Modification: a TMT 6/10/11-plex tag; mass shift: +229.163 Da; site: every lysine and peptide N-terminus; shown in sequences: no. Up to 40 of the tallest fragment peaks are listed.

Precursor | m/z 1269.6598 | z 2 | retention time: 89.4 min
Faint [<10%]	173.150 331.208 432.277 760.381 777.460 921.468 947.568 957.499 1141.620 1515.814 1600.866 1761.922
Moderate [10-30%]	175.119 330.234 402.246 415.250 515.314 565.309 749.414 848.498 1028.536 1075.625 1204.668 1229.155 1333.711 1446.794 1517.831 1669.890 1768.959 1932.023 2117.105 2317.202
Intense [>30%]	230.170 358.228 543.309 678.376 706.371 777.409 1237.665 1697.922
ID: QGQYAPM[Oxidation]AIEEQVAVIYAGVR
Reliability: secure, 99%
Modifications: oxidation on M7
Calculated monoisotopic mass: 2537.3151 Da
Mass error: -4.0 ppm
Bonds covered: 17 of 20
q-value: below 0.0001
Stretches of unproven order: P6-M7, V15-I16, G19-V20
Marked peaks:
ion	m/z
y1	175.119
intact tag	230.170
a1	330.234
y3	331.208
b1	358.228
y4	402.246
b2	415.250
a3	515.314
b3	543.309
y5	565.309
a4	678.376
b4	706.371
a5	749.414
b5-NH3	760.381
b5	777.409
y7	777.460
y8	848.498
y9	947.568
b7-CH4SO	957.499
b8-CH4SO	1028.536
y10	1075.625
b9-CH4SO	1141.620
y11	1204.668
p-CH4SO²⁺	1237.665
y12	1333.711
y13	1446.794
y14	1517.831
y15-CH4SO	1600.866
y16-CH4SO	1697.922
y16	1761.922
y17-CH4SO	1768.959
y18-CH4SO	1932.023
y20-CH4SO	2117.105

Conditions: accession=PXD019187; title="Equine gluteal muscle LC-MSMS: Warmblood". Derived from Equus caballus. Peptides were produced with trypsin as the protease. Acquisition instrument: Q Exactive HF.